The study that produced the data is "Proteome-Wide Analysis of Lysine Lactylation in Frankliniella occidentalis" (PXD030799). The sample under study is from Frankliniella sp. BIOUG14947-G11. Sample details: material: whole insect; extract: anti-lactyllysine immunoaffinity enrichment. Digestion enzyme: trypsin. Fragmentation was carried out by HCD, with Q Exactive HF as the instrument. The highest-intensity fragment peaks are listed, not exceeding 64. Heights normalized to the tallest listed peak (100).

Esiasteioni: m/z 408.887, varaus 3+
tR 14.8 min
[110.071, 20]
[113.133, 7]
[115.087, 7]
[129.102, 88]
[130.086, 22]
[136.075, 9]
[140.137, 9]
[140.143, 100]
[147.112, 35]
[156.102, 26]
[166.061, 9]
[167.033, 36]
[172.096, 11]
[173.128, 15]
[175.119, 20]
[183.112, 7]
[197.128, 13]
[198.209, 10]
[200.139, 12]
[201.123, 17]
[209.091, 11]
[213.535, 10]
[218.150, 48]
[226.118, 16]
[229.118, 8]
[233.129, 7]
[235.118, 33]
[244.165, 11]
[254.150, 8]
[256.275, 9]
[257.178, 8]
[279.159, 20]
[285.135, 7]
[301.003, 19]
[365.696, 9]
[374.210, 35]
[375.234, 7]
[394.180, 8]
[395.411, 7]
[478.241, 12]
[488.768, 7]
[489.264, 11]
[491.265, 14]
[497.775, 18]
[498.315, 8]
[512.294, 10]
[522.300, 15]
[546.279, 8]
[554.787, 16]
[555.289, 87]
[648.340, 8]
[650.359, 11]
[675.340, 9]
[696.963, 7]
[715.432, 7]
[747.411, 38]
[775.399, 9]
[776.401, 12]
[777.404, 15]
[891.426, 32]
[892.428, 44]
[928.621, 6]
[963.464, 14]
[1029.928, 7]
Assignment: DKPHPQFK(lac)R (highly likely, 90%)
Modifications: lactylation on K8 | Formula: C55H85N17O15 | Calculated mass: 1223.6411 Da | Explained intensity: 17% | Bonds covered: 6 of 8 | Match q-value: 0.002 | Measured neutral mass: 1223.639 Da
Annotation:
- 175.119: y1 +R
- 375.234: y2 +K(lac)
- 522.300: y3 +F
- 650.359: y4 +Q
- 747.411: y5 +P
- 374.210: y5++
- 491.265: y7++ +PH
- 478.241: b4
- 365.696: y5-NH3++
- 226.118: b2-H2O
- 110.071: immonium H